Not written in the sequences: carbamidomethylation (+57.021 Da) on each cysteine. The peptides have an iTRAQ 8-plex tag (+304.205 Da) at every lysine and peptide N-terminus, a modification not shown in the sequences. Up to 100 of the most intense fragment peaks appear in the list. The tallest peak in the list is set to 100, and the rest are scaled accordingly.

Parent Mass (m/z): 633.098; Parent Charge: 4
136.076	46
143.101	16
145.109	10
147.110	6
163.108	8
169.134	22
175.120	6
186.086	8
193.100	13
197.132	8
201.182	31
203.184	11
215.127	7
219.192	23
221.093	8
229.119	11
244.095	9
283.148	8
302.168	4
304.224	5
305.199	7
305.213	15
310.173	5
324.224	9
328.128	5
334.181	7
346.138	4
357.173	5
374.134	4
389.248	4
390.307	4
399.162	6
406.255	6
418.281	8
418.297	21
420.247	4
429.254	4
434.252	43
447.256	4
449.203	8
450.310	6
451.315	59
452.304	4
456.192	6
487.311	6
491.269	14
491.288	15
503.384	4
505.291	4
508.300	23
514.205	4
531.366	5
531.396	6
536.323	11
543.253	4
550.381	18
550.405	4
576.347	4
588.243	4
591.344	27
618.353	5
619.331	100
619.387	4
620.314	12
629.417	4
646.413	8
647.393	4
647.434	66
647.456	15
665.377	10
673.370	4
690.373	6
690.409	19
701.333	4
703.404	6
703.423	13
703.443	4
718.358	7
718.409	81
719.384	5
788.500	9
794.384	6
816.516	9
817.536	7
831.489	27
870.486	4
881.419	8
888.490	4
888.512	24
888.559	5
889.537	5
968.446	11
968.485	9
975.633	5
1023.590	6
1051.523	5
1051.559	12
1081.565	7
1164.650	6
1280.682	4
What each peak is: y1 +K at 451.315, y2 +V at 550.381, y3 +P at 647.434, y3(2+) at 324.224, y5 +GL at 817.536, y7 +GT at 975.633, b1 +E at 434.252, b2 +G at 491.269, b3 +Q at 619.331, b4 +V at 718.409, b5 +I at 831.489, b6 +G at 888.512, b7 +Y at 1051.559, b8 +L at 1164.650, b6-H2O at 870.486, a1 at 406.255, a3 at 591.344, a4 at 690.409, int. GQ at 186.086, int. GY at 221.093, int. LDQ at 357.173, int. IGYL at 447.256, int. GYLD at 449.203, imm(Y) at 136.076, cleaved tag at 305.213
Candidates, best first: {"EGQVIGYLDQFGTGLPVK": "99%"}
Modifications: only the fixed ones; Elemental formula: C102[13C]14H185N27[15N]2O33; Backbone bonds with an ion: 13 of 17; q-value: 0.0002; Stretches of unproven order: D9-F11, G12-T13, G14-L15

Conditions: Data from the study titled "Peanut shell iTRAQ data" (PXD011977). The sample was sourced from Arachis hypogaea. Sample conditions: run type: fraction series; material: shell; extract: high-pH reversed-phase peptide fraction; itraq channels: mixed treatment conditions. The peptides result from digestion with trypsin. Note that the instrument was TripleTOF 5600.